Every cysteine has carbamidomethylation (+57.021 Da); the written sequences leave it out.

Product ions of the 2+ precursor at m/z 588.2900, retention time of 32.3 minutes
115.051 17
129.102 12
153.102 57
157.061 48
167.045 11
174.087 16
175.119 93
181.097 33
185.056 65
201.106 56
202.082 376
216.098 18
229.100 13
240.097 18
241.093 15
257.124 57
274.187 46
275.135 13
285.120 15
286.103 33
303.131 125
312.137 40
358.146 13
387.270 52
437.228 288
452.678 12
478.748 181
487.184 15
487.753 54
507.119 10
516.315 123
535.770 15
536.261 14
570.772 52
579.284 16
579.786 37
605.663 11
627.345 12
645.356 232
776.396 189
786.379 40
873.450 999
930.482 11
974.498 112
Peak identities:
174.09 a2
175.12 y1
185.06 b2-NH3
201.11 PM-CO internal
202.08 b2
216.10 NT internal
229.10 PM internal
274.19 y2
275.14 a3
285.12 b3-H2O
286.10 b3-NH3
303.13 b3
358.15 PME internal
387.27 y3
437.23 y7^2
478.75 y8-H2O^2
487.18 PMEE internal
487.75 y8^2
516.32 y4
535.77 y9-H2O^2
536.26 y9-NH3^2
579.28 p-H2O^2
627.35 y5-H2O
645.36 y5
776.40 y6
873.45 y7
974.50 y8
Suggested sequence: SNTPMEEIVR - secure
Mods: none | Molecular formula: C48H82N14O18S | Monoisotopic mass: 1174.5652 Da | Precursor error: +0.2 ppm | Bonds covered: 8 of 9 | Protein: Voltage-gated potassium channel subunit beta-1 (KCNAB1, Q14722) | Protein's organism: Homo sapiens | Precursor neutral mass: 1174.565 Da

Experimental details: The sample analysed here came from Homo sapiens. Method used for fragmentation: HCD.